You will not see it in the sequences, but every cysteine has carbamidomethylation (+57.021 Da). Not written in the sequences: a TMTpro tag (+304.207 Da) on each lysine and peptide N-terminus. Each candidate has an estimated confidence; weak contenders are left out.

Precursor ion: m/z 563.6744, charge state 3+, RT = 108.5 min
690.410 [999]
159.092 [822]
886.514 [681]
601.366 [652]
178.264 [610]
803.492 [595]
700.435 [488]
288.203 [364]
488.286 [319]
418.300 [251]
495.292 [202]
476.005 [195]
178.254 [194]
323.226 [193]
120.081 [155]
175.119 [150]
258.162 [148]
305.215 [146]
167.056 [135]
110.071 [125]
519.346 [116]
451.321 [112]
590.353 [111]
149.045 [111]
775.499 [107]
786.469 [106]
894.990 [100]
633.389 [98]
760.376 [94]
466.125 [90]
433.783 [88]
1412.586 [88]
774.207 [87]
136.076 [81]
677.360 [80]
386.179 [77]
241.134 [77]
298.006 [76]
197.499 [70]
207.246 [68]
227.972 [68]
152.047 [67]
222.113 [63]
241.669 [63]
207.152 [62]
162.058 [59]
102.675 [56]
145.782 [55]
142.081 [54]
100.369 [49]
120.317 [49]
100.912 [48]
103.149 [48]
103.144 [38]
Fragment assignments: 175.119 = y1 +R, 288.203 = y2 +L, 488.286 = y4 +AE, 601.366 = y5 +L, 700.435 = y6 +V, 886.514 = y7 +W, 418.300 = b1 +L, 519.346 = b2 +T, 633.389 = b3 +N, 690.410 = b4 +G, 803.492 = b5 +I, 786.469 = b5-NH3, 775.499 = a5, 159.092 = W immonium, 305.215 = tag ion
Candidate peptides:
1) LTNGIWVLAELR 99%
Chemical formula: C72[13C]7H130N18[15N]2O20; From protein: AP-1 complex subunit beta-1 (Ap1b1, O35643); Protein's organism: Mus musculus; Precursor neutral mass: 1688.001 Da; Residues whose order the peaks leave open: A9-E10

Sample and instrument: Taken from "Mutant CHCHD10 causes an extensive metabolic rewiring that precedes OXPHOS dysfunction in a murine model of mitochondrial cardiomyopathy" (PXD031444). The sample originates from Mus musculus. Conditions of this sample: material: heart. Digestion enzyme: trypsin. Instrument: Orbitrap Fusion Lumos, HCD.